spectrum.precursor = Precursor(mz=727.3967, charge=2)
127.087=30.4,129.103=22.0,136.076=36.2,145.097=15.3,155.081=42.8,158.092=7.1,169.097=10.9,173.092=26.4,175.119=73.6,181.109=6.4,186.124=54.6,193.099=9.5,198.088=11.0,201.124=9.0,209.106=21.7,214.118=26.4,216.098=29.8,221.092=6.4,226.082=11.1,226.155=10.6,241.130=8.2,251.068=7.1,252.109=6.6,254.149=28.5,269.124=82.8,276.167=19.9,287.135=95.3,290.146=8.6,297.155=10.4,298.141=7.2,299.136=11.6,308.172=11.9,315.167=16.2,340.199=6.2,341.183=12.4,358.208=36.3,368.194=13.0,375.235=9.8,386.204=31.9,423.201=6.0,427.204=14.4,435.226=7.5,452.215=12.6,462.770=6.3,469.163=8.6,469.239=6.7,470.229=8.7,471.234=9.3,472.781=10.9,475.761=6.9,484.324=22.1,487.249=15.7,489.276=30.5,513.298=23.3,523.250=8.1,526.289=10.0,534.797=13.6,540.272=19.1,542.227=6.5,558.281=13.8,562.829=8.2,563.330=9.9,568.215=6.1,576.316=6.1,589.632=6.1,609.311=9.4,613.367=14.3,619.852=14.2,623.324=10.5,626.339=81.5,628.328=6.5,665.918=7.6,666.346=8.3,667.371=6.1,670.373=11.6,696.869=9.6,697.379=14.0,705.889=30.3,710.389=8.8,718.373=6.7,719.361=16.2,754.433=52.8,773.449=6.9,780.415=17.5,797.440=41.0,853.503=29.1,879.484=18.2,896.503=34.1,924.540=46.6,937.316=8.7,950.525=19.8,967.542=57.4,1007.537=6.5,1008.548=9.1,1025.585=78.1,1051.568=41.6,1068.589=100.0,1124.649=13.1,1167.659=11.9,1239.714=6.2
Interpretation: ATNVTAVK[Carbamyl]HNVTR
Match confidence: 90%
Modifications: carbamylation on K8
Theoretical neutral mass: 1452.7797 Da
Error: -0.6 ppm
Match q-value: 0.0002
Source protein: Bifunctional 3'-phosphoadenosine 5'-phosphosulfate synthase (PTSG_04127, F2U6N6)
Species: Salpingoeca rosetta
Order taken from the database: A1-T2
Identified fragments: a2 at 145.10, b2-H2O at 155.08, y1-NH3 at 158.09, b2 at 173.09, y1 at 175.12, NV-CO internal at 186.12, TN-H2O internal at 198.09, VT internal at 201.12, NV internal at 214.12, TN internal at 216.10, HN internal at 252.11, b3-H2O at 269.12, y2 at 276.17, b3 at 287.14, TNV-H2O internal at 297.16, TNV internal at 315.17, y3-NH3 at 358.21, b4-H2O at 368.19, y3 at 375.24, b4 at 386.20, b5-H2O at 469.24, b5-NH3 at 470.23, y8-NH3 2+ at 475.76, b5 at 487.25, y4 at 489.28, y9-NH3 2+ at 526.29, y9 2+ at 534.80, b6-H2O at 540.27, b6 at 558.28, y5-NH3 at 609.31, y5 at 626.34, y6-NH3 at 780.42, y6 at 797.44, y7-NH3 at 879.48, y7 at 896.50, y8-NH3 at 950.53, y8 at 967.54, y9-NH3 at 1051.57, y9 at 1068.59, y10 at 1167.66

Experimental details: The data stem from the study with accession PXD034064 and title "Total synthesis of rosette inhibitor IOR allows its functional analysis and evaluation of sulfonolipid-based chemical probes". Enzyme: trypsin.